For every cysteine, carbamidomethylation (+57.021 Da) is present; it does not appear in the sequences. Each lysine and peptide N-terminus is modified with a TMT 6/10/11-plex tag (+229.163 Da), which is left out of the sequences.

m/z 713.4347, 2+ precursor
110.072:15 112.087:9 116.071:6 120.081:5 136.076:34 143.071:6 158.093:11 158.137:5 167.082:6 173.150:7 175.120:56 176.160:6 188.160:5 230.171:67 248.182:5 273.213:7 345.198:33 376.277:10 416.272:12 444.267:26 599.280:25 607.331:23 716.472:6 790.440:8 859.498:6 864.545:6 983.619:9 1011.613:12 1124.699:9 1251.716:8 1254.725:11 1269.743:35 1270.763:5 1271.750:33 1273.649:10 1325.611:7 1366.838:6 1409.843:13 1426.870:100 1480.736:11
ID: KEFFLQR
Chance of being right: 0.85
Alternatives: none of these (0.15)
Molecular formula: C62[13C]8H110N14[15N]2O15 | Monoisotopic mass: 1424.8546 Da | Cleavages seen: 2 of 6 | Species: Homo sapiens | Precursor neutral mass: 1424.855 Da
What each peak is:
112.09  immonium R-NH3
120.08  immonium F
158.09  y1-NH3
175.12  y1
230.17  tag ion
716.47  b2

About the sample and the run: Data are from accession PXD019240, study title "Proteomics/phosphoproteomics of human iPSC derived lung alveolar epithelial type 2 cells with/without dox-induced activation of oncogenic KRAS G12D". In terms of species, the sample is from Homo sapiens. Sample details: strain: iPSC line with NKX2-1 GFP and SFTPC tdTomato reporters; material: iPSC-derived alveolar epithelial type 2 cells; genotype: doxycycline-inducible KRAS G12D in AAVS1; extract: whole proteome; tmt mix: doxycycline vs vehicle. Proteins were proteolysed with trypsin. Instrument of acquisition: Q Exactive HF-X. Note that fragments of known charge are reported as if singly charged.